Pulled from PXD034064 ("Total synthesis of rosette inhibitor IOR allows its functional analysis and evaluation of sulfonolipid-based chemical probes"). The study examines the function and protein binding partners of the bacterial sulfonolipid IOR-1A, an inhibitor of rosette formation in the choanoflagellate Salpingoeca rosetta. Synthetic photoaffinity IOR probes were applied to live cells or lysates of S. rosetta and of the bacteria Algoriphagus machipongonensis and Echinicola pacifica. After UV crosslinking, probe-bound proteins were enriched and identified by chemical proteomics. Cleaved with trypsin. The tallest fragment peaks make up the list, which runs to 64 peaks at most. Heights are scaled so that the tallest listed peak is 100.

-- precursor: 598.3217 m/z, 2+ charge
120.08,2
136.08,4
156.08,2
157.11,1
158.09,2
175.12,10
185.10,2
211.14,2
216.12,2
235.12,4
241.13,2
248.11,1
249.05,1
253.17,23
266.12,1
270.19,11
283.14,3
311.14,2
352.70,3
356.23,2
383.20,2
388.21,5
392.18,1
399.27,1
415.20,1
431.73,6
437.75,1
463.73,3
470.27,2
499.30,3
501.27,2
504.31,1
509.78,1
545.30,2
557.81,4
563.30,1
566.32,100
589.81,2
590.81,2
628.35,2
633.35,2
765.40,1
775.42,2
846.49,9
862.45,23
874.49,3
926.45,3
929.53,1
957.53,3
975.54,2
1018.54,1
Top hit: LRPHEAAVM(ox)R, 99%
Mass error: -0.3 ppm
Explained intensity: 81%
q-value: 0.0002
Protein match: poly(ADP-ribose) glycohydrolase (PTSG_01037, F2TY78)
Taxon: Salpingoeca rosetta
Observed mass: 1194.629 Da
Peak annotations: 566.32 (p-CH4SO++), 253.17 (b2-NH3), 862.45 (y8-CH4SO), 270.19 (b2), 175.12 (y1), 846.49 (a8), 431.73 (y8-CH4SO++), 388.21 (b7++), 499.30 (y5-CH4SO), 926.45 (y8), 874.49 (b8), 463.73 (y8++), 957.53 (b9-CH4SO), 352.70 (b6++), 775.42 (b7), 383.20 (y7-CH4SO++), 633.35 (b5), 589.81 (p-NH3++), 158.09 (y1-NH3), 157.11 (y1-H2O), 437.75 (b8++), 563.30 (y5), 765.40 (y7-CH4SO), 415.20 (y7++), 504.31 (b4)